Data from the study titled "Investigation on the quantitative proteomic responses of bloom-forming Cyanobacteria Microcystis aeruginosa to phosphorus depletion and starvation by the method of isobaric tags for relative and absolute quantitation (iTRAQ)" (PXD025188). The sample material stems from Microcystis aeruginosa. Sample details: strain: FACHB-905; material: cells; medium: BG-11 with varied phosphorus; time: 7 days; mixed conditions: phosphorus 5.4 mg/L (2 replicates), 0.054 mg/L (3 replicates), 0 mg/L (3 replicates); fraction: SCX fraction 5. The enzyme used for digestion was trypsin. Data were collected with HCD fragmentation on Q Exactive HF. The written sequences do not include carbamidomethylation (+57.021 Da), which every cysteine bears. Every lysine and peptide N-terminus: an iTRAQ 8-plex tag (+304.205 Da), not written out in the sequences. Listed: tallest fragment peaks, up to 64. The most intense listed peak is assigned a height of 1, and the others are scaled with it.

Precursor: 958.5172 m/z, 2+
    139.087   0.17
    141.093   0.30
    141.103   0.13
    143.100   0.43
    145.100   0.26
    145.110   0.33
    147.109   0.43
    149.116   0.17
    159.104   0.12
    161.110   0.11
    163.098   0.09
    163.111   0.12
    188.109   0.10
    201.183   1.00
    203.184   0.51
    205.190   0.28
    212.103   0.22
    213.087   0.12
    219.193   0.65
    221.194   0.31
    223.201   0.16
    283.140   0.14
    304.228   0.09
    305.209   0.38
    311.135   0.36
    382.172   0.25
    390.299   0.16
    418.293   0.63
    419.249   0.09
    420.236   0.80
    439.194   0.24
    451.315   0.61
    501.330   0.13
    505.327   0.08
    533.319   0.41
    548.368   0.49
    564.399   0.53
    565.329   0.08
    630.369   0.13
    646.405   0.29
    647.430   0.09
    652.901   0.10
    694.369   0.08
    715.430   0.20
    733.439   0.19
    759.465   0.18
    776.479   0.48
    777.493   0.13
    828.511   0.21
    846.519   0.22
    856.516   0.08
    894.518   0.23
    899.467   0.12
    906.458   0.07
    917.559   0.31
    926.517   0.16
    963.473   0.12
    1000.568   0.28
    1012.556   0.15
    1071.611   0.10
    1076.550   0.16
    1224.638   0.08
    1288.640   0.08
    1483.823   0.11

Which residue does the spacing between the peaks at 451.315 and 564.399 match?
For a gap of 113.084, the match is leucine or isoleucine (L/I), with residue mass 113.084.

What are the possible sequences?
1. IM[Oxidation]EM[Oxidation]EGLPDLK: very high

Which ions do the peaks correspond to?
- b1, 418.293
- y1, 451.315
- y2, 564.399
- y4, 776.479
- tag ion, 305.209
- a1, 390.299
- b7-CH4SO, 1076.550
- prec-CH4SO++, 926.517
- b3-CH4SO, 630.369
- b2-CH4SO, 501.330
- b6-CH4SO, 963.473
- b2, 565.329
- b9-CH4SO, 1288.640
- b3, 694.369